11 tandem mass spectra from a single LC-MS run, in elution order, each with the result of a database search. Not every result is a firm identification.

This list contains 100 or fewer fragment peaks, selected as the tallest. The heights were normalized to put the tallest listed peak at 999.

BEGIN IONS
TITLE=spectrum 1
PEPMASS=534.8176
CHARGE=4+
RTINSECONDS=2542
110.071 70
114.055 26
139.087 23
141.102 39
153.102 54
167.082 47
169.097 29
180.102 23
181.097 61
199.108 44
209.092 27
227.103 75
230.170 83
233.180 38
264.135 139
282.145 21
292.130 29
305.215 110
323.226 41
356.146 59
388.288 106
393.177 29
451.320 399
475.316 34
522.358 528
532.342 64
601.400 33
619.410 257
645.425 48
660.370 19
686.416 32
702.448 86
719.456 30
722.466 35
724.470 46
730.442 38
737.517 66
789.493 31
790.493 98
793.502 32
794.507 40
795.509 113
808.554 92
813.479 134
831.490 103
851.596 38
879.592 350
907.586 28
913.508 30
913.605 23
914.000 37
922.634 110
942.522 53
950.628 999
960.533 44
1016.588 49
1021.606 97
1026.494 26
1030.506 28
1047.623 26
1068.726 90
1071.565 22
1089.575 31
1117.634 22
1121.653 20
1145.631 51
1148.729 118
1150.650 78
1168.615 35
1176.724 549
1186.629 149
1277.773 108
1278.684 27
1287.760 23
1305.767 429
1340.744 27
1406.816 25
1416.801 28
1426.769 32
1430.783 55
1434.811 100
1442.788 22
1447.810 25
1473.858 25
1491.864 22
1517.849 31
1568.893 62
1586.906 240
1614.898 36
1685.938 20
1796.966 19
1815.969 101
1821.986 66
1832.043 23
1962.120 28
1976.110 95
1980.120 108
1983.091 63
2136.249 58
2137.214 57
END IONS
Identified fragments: no assignments
Possible sequences: no confident match

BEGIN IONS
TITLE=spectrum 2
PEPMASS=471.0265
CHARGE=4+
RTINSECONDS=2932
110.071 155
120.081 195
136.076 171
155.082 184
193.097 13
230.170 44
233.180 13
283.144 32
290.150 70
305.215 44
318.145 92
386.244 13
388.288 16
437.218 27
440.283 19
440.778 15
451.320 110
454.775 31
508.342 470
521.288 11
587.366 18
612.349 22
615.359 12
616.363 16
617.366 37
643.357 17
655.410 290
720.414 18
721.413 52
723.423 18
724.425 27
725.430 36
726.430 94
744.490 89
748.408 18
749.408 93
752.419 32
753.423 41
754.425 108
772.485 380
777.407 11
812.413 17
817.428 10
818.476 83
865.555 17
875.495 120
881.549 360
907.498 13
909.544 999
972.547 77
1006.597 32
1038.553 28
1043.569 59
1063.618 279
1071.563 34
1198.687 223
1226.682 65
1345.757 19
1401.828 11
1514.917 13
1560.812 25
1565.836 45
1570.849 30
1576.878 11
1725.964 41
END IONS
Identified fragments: 451.320: y1 | 508.342: y2 | 720.414: y12^2 | 110.071: imm. H | 120.081: imm. F | 305.215: whole tag
Possible sequences:
#1 [+304.2071]-HSVFVIGNAGSGK[+304.2071]	60%
#2 something else	40%

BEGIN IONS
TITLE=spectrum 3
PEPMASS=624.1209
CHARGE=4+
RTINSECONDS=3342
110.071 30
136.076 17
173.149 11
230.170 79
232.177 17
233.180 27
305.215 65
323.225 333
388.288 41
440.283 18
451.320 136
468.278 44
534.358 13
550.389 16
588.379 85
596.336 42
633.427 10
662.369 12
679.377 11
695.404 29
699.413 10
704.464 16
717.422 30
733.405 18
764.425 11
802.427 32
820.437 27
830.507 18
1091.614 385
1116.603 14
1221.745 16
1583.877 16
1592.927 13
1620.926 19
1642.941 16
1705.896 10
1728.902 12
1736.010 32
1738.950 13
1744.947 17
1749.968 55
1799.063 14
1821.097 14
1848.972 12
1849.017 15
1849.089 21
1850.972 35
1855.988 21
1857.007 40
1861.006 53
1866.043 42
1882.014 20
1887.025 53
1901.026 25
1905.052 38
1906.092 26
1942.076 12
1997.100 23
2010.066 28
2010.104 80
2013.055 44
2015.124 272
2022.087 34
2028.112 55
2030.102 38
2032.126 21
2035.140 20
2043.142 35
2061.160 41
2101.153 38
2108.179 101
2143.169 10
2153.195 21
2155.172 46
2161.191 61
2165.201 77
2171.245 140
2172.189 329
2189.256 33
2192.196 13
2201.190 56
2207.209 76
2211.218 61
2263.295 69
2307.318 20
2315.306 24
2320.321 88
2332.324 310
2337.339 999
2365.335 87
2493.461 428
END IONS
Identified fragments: no assignments
Possible sequences: no reliable match

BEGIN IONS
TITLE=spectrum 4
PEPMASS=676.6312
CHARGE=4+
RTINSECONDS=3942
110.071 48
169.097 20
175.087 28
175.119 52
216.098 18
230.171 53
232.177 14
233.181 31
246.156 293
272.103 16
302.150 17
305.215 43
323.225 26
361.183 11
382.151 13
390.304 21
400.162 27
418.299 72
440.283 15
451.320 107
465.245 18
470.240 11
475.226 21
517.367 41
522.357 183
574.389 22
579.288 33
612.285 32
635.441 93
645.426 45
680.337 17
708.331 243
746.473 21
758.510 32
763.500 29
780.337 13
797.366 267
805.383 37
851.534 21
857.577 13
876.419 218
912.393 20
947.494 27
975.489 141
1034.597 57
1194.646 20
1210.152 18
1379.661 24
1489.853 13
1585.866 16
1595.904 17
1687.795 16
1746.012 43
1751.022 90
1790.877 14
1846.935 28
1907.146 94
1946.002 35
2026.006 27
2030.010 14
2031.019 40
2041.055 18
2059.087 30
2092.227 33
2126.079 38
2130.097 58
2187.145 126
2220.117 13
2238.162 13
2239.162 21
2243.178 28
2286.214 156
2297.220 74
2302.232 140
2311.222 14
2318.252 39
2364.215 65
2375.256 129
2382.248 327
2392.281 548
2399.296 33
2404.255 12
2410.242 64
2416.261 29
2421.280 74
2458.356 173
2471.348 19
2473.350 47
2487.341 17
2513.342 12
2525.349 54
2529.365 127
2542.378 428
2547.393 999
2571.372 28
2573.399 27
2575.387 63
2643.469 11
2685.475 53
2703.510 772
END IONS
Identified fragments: no assignments
Possible sequences: unassigned

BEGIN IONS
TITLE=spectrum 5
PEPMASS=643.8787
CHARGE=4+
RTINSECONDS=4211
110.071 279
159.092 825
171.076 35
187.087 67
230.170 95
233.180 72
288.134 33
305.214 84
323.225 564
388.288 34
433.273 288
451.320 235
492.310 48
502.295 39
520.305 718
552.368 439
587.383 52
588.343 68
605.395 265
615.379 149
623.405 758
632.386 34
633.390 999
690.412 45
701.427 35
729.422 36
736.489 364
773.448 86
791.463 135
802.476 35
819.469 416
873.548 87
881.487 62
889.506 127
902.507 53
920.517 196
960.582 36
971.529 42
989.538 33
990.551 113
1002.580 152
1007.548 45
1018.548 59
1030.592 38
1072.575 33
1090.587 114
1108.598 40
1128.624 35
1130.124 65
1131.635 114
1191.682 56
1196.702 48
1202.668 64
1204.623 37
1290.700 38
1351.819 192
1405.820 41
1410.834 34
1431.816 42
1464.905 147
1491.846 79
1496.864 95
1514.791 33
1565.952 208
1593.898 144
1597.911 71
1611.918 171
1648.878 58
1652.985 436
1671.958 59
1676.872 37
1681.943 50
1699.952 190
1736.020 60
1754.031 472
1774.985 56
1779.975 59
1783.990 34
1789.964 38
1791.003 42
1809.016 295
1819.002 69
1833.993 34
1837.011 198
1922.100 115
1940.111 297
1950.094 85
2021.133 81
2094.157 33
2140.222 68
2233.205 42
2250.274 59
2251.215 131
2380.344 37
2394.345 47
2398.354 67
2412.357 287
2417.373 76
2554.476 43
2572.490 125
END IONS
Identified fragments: no assignments
Possible sequences: no reliable match

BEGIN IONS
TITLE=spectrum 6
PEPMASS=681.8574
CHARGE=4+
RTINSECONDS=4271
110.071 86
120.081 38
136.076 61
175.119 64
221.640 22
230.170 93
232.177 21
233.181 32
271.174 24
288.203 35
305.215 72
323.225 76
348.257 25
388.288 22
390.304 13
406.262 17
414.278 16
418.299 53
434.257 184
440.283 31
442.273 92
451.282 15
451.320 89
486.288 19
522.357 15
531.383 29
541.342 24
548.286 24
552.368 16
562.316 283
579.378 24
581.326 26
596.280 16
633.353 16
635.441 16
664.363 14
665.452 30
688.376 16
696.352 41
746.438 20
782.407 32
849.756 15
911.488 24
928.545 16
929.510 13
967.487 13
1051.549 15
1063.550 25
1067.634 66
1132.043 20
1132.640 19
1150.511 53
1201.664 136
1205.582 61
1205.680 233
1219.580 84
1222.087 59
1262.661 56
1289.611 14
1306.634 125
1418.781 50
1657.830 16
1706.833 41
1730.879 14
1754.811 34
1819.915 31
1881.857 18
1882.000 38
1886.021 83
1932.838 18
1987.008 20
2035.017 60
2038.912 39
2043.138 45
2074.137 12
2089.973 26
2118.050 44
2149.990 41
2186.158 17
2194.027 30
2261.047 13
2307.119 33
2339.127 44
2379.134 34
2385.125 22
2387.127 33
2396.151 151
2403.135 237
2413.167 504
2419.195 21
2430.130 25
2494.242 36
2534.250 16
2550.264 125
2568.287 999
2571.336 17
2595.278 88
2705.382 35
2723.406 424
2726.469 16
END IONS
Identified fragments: no assignments
Possible sequences: no reliable match

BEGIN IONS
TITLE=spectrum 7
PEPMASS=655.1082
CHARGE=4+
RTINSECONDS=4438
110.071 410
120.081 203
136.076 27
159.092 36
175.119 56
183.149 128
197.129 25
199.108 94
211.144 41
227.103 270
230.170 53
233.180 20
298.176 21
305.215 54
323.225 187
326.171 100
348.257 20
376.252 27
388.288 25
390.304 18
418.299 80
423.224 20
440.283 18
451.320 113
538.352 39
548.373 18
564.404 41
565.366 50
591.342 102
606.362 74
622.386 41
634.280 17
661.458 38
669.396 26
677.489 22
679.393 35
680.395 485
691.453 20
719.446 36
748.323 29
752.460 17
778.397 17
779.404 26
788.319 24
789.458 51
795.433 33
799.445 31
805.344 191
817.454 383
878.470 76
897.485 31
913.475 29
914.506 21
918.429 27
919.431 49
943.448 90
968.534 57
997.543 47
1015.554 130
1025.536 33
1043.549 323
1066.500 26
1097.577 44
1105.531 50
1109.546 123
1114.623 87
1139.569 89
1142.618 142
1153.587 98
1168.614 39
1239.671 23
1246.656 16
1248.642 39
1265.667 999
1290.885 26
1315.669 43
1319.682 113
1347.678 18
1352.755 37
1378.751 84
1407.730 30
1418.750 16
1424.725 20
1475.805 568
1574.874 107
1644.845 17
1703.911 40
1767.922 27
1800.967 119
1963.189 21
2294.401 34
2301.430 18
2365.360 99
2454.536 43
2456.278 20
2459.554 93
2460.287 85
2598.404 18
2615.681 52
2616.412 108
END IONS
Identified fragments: no assignments
Possible sequences: not identified

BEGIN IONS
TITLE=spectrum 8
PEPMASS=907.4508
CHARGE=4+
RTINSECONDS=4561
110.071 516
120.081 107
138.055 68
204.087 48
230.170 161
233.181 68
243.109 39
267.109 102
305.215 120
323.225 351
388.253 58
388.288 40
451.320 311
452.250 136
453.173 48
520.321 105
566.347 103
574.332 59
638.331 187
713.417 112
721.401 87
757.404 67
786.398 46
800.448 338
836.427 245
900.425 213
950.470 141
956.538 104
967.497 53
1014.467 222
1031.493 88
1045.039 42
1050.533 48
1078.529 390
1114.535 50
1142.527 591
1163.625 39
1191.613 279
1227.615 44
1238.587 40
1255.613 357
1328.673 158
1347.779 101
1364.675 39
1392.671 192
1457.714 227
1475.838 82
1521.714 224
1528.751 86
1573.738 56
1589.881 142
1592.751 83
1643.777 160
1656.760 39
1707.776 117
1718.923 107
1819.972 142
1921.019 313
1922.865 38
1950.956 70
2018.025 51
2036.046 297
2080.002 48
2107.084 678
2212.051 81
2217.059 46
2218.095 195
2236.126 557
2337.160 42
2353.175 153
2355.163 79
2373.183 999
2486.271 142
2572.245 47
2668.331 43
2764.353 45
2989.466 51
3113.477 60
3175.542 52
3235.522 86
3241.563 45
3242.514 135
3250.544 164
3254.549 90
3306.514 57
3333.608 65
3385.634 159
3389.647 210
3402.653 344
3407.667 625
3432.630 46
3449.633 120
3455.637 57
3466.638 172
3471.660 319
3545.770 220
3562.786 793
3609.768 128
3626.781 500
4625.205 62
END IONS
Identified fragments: no assignments
Possible sequences: unknown

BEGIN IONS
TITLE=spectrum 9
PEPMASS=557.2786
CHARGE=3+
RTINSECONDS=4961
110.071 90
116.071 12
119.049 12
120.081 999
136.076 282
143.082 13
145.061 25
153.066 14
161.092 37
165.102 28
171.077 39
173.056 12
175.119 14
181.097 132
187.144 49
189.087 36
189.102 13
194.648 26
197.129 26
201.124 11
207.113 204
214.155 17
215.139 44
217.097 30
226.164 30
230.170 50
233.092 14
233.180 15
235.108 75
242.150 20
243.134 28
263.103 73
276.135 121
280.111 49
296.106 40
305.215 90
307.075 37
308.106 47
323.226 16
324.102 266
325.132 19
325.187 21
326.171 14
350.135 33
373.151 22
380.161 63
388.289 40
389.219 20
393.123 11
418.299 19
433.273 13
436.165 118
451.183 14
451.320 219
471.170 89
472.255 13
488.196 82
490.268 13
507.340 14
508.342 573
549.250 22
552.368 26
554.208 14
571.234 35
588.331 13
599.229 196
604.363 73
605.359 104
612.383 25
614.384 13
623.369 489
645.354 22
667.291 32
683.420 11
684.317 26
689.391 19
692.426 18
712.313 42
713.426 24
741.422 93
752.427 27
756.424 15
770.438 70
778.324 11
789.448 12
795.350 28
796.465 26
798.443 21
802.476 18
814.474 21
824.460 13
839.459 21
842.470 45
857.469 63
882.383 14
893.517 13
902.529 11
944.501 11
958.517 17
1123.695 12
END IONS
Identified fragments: no assignments
Possible sequences: not identified

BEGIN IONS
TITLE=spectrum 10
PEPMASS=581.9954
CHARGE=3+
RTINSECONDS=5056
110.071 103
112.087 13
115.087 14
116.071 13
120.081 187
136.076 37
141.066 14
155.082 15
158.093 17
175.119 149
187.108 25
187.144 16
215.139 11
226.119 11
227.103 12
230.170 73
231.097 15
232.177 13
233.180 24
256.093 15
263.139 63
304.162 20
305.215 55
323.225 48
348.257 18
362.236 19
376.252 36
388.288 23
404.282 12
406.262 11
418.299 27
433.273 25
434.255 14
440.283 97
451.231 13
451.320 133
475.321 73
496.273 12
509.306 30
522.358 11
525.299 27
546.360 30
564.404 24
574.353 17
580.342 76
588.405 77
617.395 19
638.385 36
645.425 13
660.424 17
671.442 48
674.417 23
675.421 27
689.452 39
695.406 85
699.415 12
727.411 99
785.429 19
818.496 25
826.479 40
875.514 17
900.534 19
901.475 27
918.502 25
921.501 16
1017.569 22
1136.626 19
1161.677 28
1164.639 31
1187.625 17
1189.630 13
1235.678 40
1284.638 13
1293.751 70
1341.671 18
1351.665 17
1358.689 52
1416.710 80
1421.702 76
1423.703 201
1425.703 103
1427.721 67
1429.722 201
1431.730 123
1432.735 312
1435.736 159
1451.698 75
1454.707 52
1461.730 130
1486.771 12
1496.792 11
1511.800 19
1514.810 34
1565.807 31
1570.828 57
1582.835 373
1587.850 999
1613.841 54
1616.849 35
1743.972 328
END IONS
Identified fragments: no assignments
Possible sequences: unknown

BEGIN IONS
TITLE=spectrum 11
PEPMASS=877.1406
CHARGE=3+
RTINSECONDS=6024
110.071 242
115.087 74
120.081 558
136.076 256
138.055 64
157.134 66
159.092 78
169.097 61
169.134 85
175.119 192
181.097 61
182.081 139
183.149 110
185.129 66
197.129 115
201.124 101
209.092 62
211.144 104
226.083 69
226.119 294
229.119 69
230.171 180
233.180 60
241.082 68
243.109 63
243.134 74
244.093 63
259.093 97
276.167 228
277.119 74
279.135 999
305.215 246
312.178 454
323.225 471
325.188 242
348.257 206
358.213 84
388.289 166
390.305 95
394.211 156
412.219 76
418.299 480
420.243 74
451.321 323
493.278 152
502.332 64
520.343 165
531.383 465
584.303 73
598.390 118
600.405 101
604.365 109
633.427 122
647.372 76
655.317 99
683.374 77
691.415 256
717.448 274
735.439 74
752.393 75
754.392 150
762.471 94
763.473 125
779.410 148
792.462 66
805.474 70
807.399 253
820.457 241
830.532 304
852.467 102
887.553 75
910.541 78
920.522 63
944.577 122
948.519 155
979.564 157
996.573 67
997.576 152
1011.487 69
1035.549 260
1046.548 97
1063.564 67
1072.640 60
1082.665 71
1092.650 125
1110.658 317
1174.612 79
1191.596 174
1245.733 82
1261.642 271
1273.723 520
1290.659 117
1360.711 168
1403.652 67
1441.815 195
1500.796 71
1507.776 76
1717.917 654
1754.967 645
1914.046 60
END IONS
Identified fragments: no assignments
Possible sequences: no reliable match

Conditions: Species sampled: Rattus norvegicus. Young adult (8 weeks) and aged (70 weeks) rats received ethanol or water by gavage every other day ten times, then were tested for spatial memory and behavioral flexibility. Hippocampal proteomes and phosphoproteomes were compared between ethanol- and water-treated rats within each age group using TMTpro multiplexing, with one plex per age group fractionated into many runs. The sample: material: hippocampus; time: young adult (8 weeks old at start); tmt mix: ethanol gavage and water gavage rats; fraction: 2. The proteins were cleaved with trypsin. The instrument in this experiment was Q Exactive HF.